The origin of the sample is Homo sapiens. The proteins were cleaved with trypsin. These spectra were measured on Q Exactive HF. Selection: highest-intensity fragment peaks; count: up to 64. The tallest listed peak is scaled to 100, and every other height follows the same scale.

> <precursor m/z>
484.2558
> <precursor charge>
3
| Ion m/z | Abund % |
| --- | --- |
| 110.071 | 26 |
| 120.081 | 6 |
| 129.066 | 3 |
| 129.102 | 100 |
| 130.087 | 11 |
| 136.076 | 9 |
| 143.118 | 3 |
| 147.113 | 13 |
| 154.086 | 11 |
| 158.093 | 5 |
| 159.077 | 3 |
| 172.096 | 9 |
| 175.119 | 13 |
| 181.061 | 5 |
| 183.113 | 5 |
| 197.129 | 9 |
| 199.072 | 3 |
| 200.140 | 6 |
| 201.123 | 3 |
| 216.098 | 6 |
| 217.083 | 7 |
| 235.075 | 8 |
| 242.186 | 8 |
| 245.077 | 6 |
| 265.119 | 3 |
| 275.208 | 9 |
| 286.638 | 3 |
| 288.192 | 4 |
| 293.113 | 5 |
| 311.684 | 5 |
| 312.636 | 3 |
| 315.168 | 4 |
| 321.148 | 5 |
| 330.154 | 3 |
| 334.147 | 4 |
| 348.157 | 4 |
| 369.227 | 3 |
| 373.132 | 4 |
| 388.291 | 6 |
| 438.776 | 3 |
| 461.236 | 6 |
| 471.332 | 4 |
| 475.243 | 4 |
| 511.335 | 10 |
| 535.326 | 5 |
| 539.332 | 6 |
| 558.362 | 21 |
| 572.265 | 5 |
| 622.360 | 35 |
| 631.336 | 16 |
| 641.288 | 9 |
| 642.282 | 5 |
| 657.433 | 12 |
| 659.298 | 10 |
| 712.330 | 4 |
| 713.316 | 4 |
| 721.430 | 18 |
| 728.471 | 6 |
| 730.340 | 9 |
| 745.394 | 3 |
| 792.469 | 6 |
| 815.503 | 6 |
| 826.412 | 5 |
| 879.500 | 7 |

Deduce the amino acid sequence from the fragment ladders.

Precursor at m/z 484.2558 and 3+, hence neutral mass 1449.746 Da.

Starting from water plus a proton (19.018), the y series reads from the C-terminus:
y1 147.113: +128.095 = K
y2 275.208: +128.095 = K
y3 388.291: +113.083 = L/I
y4 535.326: +147.035 = M(+15.99)
y5 622.360: +87.034 = S
y6 721.430: +99.070 = V
y7 792.469: +71.039 = A
y8 879.500: +87.031 = S
MH+ - last y ion: 571.25 = residues left unassigned

Here is the b series, read from the N-terminus and starting from a proton (1.007):
b2 200.140: +199.133 = a gap that may be A + K (this step gives no order)
b3 315.168: +115.028 = D
b5 572.265: +257.097 = a gap that may be A + W, or C(+57.02) + P, or E + Q (this step gives no order)
b6 659.298: +87.033 = S
b7 730.340: +71.042 = A

That gives {199.133}D{257.097}SAVSM[Oxidation]LKK; these steps do not settle the rest. L = Leu or Ile.

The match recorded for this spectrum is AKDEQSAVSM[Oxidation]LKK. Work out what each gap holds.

AK weighs 199.132, for the gap of 199.133.
EQ weighs 257.101, for the gap of 257.097.
Its calculated mass is 1449.750 Da, and the precursor gives 1449.746.

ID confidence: 99%
Peak annotations:
y1-18: 129.102
y1-17: 130.087
y1: 147.113
b2-17: 183.113
b2: 200.140
y2: 275.208
b5^2+: 286.638
y5^2+: 311.684
b3: 315.168
b6-18^2+: 321.148
b6^2+: 330.154
internal SM[Oxidation]L: 348.157
y3: 388.291
y4-64: 471.332
y4: 535.326
y5-64: 558.362
b5: 572.265
y5: 622.360
b6-18: 641.288
b6-17: 642.282
y6-64: 657.433
b6: 659.298
b7-18: 712.330
b7-17: 713.316
y6: 721.430
y7-64: 728.471
b7: 730.340
y7: 792.469
y8-64: 815.503
y8: 879.500